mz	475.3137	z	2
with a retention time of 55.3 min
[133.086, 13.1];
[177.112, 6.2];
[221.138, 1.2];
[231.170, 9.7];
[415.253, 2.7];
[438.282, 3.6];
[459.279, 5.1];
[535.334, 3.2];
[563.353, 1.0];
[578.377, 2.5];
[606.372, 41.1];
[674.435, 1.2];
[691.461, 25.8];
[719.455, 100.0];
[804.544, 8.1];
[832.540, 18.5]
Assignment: RPALPALLV
Reliability: secure
Mods: none | Calculated mass: 948.6120 Da | Precursor mass error: +0.9 ppm | Matched intensity: 88% | Cleavages seen: 5 of 8 | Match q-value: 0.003 | Source protein: Intercellular adhesion molecule 1 (ICAM1, P05362) | Organism: Homo sapiens | Observed mass: 948.613 Da
Annotated peaks: y2 at 231.170, b4 at 438.282, b5 at 535.334, b6 at 606.372, b7 at 719.455, b8 at 832.540, a6 at 578.377, a7 at 691.461, a8 at 804.544, internal PALPAL at 563.353

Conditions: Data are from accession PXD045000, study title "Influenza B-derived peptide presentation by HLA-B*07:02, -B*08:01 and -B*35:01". Source species: Homo sapiens. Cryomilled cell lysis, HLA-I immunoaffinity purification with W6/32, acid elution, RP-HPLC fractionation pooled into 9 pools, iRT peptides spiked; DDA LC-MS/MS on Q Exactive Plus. Conditions of this sample: strain: C1R.B*07:02; material: B-lymphoblastoid cells; genotype: transfected with HLA-B*07:02; treatment: uninfected; extract: HLA class I peptides immunopurified with W6/32 antibody; fraction: pool 9. The spectra come from peptides that were not subjected to protease digestion.